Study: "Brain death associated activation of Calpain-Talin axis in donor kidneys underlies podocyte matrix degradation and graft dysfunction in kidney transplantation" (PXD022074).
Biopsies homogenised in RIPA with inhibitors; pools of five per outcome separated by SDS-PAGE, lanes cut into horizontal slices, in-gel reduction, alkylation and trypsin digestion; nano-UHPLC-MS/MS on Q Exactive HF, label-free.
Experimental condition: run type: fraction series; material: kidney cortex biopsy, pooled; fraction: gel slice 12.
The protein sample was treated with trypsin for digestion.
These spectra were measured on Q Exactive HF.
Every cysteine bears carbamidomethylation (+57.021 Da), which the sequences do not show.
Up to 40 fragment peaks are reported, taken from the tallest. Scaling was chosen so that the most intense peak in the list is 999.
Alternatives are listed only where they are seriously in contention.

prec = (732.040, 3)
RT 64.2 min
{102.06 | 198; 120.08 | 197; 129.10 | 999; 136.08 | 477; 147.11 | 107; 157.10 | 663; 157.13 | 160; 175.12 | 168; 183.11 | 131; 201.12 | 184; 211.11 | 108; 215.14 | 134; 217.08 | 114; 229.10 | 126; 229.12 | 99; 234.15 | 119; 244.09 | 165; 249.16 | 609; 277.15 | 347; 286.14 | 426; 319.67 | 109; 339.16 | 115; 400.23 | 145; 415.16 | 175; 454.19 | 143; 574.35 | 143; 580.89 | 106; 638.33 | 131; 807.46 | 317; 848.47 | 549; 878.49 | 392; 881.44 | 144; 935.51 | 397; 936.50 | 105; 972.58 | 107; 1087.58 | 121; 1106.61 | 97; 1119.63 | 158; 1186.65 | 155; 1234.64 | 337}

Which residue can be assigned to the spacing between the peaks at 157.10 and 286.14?
The step is 129.04; glutamate (E) has residue mass 129.04 and matches it.

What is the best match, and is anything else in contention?
GVEFPMADLDALSPIHTPQR (prob. 0.99)

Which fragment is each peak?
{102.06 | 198 imm(E); 120.08 | 197 imm(F); 129.10 | 999 a2+; 136.08 | 477 ?; 147.11 | 107 ?; 157.10 | 663 b2+; 157.13 | 160 ?; 175.12 | 168 y1+; 183.11 | 131 int. LS-H2O; 201.12 | 184 int. LS; 211.11 | 108 ?; 215.14 | 134 ?; 217.08 | 114 ?; 229.10 | 126 int. PM; 229.12 | 99 ?; 234.15 | 119 ?; 244.09 | 165 ?; 249.16 | 609 ?; 277.15 | 347 ?; 286.14 | 426 b3+; 319.67 | 109 y5++; 339.16 | 115 ?; 400.23 | 145 y3+; 415.16 | 175 int. PMAD; 454.19 | 143 ?; 574.35 | 143 ?; 580.89 | 106 ?; 638.33 | 131 y5+; 807.46 | 317 ?; 848.47 | 549 y7+; 878.49 | 392 ?; 881.44 | 144 y16++; 935.51 | 397 y8+; 936.50 | 105 ?; 972.58 | 107 ?; 1087.58 | 121 ?; 1106.61 | 97 ?; 1119.63 | 158 y10+; 1186.65 | 155 ?; 1234.64 | 337 y11+}

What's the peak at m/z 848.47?
The peak at m/z 848.47 comes from y7+, that is, the last 7 residues (PIHTPQR), charge 1+.